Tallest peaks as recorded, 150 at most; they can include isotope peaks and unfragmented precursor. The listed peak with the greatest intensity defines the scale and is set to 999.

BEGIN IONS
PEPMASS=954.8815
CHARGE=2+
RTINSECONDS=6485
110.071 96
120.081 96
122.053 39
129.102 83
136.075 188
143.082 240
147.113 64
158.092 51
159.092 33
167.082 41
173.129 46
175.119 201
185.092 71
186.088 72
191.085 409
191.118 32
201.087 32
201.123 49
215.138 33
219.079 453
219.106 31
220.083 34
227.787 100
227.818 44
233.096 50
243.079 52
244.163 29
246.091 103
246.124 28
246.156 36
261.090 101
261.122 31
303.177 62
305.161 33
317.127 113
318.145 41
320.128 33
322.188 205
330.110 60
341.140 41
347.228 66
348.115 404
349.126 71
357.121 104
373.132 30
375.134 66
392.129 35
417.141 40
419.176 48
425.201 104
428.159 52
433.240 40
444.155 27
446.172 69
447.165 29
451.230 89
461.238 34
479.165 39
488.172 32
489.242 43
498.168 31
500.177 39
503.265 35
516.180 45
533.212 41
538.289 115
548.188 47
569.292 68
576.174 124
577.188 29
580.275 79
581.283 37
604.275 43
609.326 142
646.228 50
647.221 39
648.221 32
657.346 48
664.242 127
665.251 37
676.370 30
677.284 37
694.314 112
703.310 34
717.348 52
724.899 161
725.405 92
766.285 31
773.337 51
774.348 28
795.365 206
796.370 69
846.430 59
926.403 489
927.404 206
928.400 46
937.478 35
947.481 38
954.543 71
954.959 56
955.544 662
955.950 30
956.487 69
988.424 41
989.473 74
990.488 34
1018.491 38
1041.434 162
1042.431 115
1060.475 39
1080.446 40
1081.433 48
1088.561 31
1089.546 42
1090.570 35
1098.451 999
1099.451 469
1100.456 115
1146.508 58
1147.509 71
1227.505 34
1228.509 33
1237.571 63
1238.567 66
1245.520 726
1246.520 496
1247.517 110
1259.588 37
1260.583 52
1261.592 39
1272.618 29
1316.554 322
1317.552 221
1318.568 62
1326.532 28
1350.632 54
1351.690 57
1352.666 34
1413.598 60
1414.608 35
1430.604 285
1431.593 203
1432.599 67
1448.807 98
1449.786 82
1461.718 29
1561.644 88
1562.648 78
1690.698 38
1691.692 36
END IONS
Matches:
- SMEMNAFGDMTNEEFR [0.99]
PTMs: none
Formula: C78H117N21O29S3
Calculated mass: 1907.7488 Da
Intensity explained: 58%
Source protein: Procathepsin L (Ctsl, P06797)
Residues: 74-89
Species: Mus musculus
Specificity: one end was not made by the enzyme
Order not shown by the fragments: S1-M2
What each peak is: {"120.081": "imm F", "158.092": "y1-NH3", "175.119": "y1", "186.088": "internal NA", "191.085": "a2", "219.079": "b2", "220.083": "b2 iso1", "233.096": "internal MT", "243.079": "internal ME-H2O", "246.091": "internal MN", "261.090": "internal ME", "305.161": "y2-NH3", "317.127": "internal MNA", "320.128": "a3", "322.188": "y2", "330.110": "b3-H2O", "357.121": "internal EMN-H2O", "375.134": "internal EMN", "392.129": "internal MEM", "446.172": "internal EMNA", "451.230": "y3", "479.165": "b4", "576.174": "b5-NH3", "580.275": "y4", "581.283": "y4 iso1", "646.228": "b6-H2O", "647.221": "b6-NH3", "648.221": "b6-NH3 iso1", "664.242": "b6", "665.251": "b6 iso1", "677.284": "y5-NH3", "694.314": "y5", "795.365": "y6", "796.370": "y6 iso1", "926.403": "y7", "927.404": "y7 iso1", "928.400": "y7 iso2", "1041.434": "y8", "1042.431": "y8 iso1", "1080.446": "y9-H2O", "1081.433": "y9-NH3", "1098.451": "y9", "1099.451": "y9 iso1", "1100.456": "y9 iso2", "1227.505": "y10-H2O", "1228.509": "y10-H2O iso1", "1245.520": "y10", "1246.520": "y10 iso1", "1247.517": "y10 iso2", "1316.554": "y11", "1317.552": "y11 iso1", "1430.604": "y12", "1561.644": "y13", "1562.648": "y13 iso1", "1690.698": "y14", "1691.692": "y14 iso1"}

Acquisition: This sample is of Mus musculus origin. Proteins were subjected to digestion with trypsin. Fragmentation: HCD; instrument: Orbitrap Exploris 480.